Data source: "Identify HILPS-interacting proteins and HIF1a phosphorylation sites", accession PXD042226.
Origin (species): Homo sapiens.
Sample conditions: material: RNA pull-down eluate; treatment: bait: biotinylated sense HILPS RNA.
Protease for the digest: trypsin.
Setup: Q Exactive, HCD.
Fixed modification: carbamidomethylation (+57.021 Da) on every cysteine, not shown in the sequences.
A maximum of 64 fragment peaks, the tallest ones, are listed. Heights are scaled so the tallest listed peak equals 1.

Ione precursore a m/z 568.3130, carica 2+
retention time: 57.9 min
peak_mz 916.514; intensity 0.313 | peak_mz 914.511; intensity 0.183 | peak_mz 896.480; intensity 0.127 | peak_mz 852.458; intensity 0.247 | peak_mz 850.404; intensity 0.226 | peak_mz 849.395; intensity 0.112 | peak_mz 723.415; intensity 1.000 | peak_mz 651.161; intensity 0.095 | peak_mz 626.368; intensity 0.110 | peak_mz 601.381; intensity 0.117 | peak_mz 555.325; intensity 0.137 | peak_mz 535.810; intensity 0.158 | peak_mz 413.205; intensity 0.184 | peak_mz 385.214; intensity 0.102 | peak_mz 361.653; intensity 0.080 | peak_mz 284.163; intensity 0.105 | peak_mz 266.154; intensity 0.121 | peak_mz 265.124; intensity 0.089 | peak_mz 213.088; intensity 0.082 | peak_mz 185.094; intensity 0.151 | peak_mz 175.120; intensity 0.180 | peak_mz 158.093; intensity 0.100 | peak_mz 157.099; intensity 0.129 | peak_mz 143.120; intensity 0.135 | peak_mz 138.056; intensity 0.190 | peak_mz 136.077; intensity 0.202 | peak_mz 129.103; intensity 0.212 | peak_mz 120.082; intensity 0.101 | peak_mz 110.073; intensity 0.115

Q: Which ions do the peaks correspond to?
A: 175.12 is y1, 555.33 is y5, 626.37 is y6, 723.42 is y7, 852.46 is y8, 185.09 is b2, 284.16 is b3, 413.21 is b4, 158.09 is y1-17, 266.15 is b3-18, 157.10 is a2

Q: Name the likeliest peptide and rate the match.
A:
1. PSVEPAPPVSR 0.99

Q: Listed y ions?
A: y1, y5, y6, y7 and y8.